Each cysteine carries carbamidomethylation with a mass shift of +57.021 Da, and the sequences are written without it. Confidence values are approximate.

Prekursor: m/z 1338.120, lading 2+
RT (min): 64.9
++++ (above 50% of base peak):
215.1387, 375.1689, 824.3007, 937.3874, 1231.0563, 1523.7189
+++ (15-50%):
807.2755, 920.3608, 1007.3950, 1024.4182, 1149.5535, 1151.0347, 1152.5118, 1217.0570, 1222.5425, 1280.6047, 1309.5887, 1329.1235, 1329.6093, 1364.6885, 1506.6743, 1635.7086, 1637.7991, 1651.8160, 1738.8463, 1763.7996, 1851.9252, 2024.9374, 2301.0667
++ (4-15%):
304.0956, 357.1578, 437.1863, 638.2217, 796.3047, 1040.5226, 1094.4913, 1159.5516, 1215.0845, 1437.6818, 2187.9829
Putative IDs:
1. DMGYGNWISKPQEEKNFYLCPV 0.99
Bonds covered: 14 of 21 | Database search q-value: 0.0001 | Protein match: Double-stranded RNA-specific adenosine deaminase (ADAR, P55265) | Residues: 1205-1226 | Protein's organism: Homo sapiens | Precursor neutral mass: 2674.225 Da | Residues the ladder does not order: Y4-N6, P11-E13, N16-Y18, P21-V22
Annotated peaks: 215.1387 = y2, 304.0956 = b3, 357.1578 = y3-18, 375.1689 = y3, 437.1863 = internal-YLC, 638.2217 = b6, 796.3047 = a7, 807.2755 = b7-17, 824.3007 = b7, 920.3608 = b8-17, 937.3874 = b8, 1007.3950 = b9-17, 1024.4182 = b9, 1040.5226 = y8, 1094.4913 = b18^2+, 1151.0347 = b19^2+, 1152.5118 = b10, 1215.0845 = y20^2+, 1222.5425 = b20-17^2+, 1231.0563 = b20^2+, 1280.6047 = y21^2+, 1329.1235 = prec-18^2+, 1329.6093 = prec-17^2+, 1506.6743 = b13, 1523.7189 = y12, 1635.7086 = b14, 1651.8160 = y13, 1738.8463 = y14, 1763.7996 = b15, 1851.9252 = y15, 2187.9829 = b18, 2301.0667 = b19

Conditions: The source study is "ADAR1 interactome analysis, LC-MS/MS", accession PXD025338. Taxonomy: Homo sapiens. Conditions of this sample: strain: HEK-293T; material: cells. Protease: trypsin. Instrument: Q Exactive; fragmentation: HCD.